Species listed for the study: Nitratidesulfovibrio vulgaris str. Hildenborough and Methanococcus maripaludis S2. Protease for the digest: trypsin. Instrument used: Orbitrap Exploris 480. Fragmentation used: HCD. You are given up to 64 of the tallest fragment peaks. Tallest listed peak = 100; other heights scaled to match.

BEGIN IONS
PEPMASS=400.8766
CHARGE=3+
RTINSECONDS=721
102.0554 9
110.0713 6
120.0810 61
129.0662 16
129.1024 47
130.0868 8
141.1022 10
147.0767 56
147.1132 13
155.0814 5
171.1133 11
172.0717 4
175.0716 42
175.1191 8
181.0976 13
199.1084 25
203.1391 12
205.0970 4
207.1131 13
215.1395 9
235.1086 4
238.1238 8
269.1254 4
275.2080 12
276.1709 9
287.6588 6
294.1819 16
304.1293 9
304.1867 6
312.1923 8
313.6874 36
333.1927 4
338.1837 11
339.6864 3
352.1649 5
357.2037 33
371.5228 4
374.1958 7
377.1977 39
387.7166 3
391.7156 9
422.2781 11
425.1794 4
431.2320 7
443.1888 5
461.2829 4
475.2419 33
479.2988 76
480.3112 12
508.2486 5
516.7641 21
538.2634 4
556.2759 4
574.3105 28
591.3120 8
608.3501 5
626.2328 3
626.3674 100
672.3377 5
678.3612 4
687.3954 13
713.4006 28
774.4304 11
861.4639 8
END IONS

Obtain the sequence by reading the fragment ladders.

With m/z 400.8766 and charge 3+, the precursor has a neutral mass of 1199.608 Da.

y series, reading in from the C-terminus, initial value water plus a proton (19.018):
y1 175.1191: +156.1013 = R
y2 338.1837: +163.0646 = Y
y3 475.2419: +137.0582 = H
y4 574.3105: +99.0686 = V
y5 687.3954: +113.0849 = L/I
y6 774.4304: +87.0350 = S
y7 861.4639: +87.0335 = S
Mass difference, last y ion to MH+: 339.15 = an open gap

So far the sequence reads [339.15 Da]SSLVHYR, with masses in place of the unread parts. L stands for leucine or isoleucine, which have the same mass.

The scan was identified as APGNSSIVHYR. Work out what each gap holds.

APGN weighs 339.154, for the gap of 339.15.
The peptide's calculated mass is 1199.605 Da.

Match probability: 0.99
Peaks accounted for: 110.0713 [imm H], 141.1022 [a2+], 175.1191 [y1+], 238.1238 [y3++], 287.6588 [y4++], 338.1837 [y2+], 377.1977 [y10+++], 387.7166 [y6++], 431.2320 [y7++], 475.2419 [y3+], 508.2486 [y9-NH3++], 516.7641 [y9++], 574.3105 [y4+], 687.3954 [y5+], 774.4304 [y6+], 861.4639 [y7+]